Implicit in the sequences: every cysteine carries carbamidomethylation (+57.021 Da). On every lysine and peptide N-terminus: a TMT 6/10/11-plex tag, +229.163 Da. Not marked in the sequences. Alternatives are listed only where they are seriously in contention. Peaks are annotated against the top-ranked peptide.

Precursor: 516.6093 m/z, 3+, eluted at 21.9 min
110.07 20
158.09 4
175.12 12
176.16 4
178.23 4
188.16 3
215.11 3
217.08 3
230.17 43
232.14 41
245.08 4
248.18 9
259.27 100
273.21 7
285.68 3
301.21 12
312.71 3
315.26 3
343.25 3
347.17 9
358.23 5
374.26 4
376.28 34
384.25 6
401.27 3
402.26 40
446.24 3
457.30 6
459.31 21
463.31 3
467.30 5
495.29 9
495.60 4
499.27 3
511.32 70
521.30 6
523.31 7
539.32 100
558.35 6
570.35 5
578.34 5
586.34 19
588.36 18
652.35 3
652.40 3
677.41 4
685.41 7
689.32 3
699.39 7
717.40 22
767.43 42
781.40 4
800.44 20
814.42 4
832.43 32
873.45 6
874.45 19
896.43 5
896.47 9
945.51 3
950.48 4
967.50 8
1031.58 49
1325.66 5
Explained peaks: {"b_3": 539.32, "a_3": 511.32, "intact tag": 230.17, "b_5": 767.43, "b_2": 402.26, "y_1": 376.28, "y_5-CH4SO": 832.43, "y_4-CH4SO": 717.40, "y_2-CH4SO": 459.31, "imm(H)": 110.07, "y_3-CH4SO": 588.36, "b_1": 301.21, "b_6": 896.47, "a_1": 273.21, "y_2": 523.31, "b_3-H2O": 521.30, "b_2-H2O": 384.25, "y_5": 896.43, "y_4": 781.40, "a_2": 374.26, "b_4": 652.40, "y_6-CH4SO": 945.51, "y_3": 652.35}
Assignment: ATHIN(deam)EEM(ox)K
ID confidence: 0.99
Calculated mass: 1546.8067 Da; Precursor error: -0.4 ppm; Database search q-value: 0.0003; From protein: Bifunctional malic/malolactic enzyme (ytsJ, O34962); Position in protein: 333-341; Neutral mass: 1546.806 Da; Order taken from the database: none

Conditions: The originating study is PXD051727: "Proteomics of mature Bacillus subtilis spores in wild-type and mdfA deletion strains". organism=Bacillus subtilis PY79. Conditions of this sample: strain: PY79; material: mature spores; extract: high pH reversed-phase peptide fraction; fraction: 1. Proteins were digested with trypsin. The peptides were measured on Orbitrap Fusion.